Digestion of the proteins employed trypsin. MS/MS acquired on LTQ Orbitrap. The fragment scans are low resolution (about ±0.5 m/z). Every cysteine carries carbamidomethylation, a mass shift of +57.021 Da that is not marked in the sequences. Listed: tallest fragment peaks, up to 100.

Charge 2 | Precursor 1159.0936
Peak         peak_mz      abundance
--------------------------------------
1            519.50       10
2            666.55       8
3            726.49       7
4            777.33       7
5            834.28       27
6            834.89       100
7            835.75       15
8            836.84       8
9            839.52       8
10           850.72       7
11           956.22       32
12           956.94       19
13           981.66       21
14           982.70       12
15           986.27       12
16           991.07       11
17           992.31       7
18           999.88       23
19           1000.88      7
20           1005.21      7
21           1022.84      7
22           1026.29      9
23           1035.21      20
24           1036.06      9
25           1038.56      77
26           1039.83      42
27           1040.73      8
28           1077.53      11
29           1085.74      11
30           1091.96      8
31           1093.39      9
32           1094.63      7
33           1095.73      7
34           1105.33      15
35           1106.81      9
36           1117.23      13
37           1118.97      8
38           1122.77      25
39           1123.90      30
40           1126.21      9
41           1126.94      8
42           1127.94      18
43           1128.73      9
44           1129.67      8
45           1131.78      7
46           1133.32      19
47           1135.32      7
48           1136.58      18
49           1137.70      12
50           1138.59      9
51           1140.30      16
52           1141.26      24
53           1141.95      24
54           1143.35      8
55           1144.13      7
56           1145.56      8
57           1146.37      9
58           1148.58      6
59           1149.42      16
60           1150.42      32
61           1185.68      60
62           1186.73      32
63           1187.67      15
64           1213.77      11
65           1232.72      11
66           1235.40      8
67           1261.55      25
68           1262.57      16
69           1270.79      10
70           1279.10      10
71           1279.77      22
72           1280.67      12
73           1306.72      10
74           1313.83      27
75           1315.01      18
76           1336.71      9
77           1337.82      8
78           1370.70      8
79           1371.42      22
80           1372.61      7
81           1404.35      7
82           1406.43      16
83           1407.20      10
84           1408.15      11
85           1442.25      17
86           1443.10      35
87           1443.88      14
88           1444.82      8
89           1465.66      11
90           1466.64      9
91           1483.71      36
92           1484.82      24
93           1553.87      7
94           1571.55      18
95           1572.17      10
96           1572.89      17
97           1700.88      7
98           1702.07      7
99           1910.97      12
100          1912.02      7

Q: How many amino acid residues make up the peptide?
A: Its length is 21 residues.

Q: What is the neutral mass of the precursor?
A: Using (m/z − 1.00728) × 2, the mass is 2316.173 Da.

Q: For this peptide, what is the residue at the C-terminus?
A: Arginine, i.e. R.

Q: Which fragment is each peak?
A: y5 (519.50), y6 (666.55), y8 (834.89), y9 (981.66), y10 (1038.56), y11 (1185.68), y12 (1313.83), y13 (1443.10), y15 (1700.88), y17 (1910.97), y17^2+ (956.22), y18^2+ (999.88), y19^2+ (1035.21), y20^2+ (1085.74), b11 (1279.77), b12 (1336.71), b13 (1483.71), y14-H2O (1553.87), precursor-H2O^2+ (1150.42), y8 isotope (835.75), y9 isotope (982.70), y11 isotope (1186.73), b11 isotope (1280.67), y12 isotope (1315.01), b12 isotope (1337.82), b13 isotope (1484.82), y15 isotope (1702.07), y17 isotope (1912.02)

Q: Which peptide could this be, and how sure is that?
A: FTASPLEEEKFGFPAFSGISR
Probability correct: 99%

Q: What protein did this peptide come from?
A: Biliverdin reductase A (Blvra, Q9CY64), residues 151 to 171.

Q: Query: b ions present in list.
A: b11, b12 and b13.